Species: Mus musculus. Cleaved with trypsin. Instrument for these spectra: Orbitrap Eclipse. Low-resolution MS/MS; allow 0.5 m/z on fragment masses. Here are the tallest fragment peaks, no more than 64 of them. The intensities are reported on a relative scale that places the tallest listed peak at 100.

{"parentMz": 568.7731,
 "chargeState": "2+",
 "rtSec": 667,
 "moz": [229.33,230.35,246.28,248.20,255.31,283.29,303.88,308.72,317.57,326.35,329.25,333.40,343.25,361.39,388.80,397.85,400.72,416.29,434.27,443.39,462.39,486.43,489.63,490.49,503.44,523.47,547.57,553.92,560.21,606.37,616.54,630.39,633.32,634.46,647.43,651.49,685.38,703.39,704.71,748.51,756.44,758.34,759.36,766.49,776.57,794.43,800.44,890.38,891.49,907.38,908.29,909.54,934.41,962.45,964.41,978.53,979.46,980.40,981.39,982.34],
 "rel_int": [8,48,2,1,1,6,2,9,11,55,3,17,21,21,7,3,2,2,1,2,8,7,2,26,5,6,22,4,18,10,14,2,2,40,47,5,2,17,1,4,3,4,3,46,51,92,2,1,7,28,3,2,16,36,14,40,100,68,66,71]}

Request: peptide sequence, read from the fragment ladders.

With m/z 568.7731 and charge 2+, the precursor has a neutral mass of 1135.532 Da.

y ions read from the C-terminal end; the starting point is water plus a proton (19.018):
y2 246.28: +227.26 = tentatively A + R, or L/I + N, or Q + V, order unknown
y3 343.25: +96.97 = P
y4 503.44: +160.19 = C(+57.02)
y6 647.43: +143.99 = tentatively G + S, order unknown
y7 776.57: +129.14 = E
Subtracting the last y ion from MH+: 359.97 = M with the terminal +229.16

b-ion ladder, read starting at the N-terminus, from a single proton (1.007):
b1 361.39: +360.38 = M with the terminal +229.16
b2 490.49: +129.10 = E
b3 547.57: +57.08 = G
b4 634.46: +86.89 = S
b5 794.43: +159.97 = C(+57.02)
b6 891.49: +97.06 = P
b7 962.45: +70.96 = A
Delta mass, final b ion to full peptide (MH+ minus water): 156.08 = R

For the matched peptide, [TMT6plex]-MEGSC[Carbamidomethyl]PAR, the calculated mass is 1135.532 Da.

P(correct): 0.99
Fragment annotation: 229.33 is y2-NH3, 246.28 is y2, 333.40 is a1, 343.25 is y3, 361.39 is b1, 388.80 is y7++, 462.39 is a2, 486.43 is y4-NH3, 490.49 is b2, 503.44 is y4, 547.57 is b3, 560.21 is precursor-H2O++, 606.37 is a4, 616.54 is b4-H2O, 630.39 is y6-NH3, 634.46 is b4, 647.43 is y6, 758.34 is y7-H2O, 776.57 is y7, 794.43 is b5, 891.49 is b6, 962.45 is b7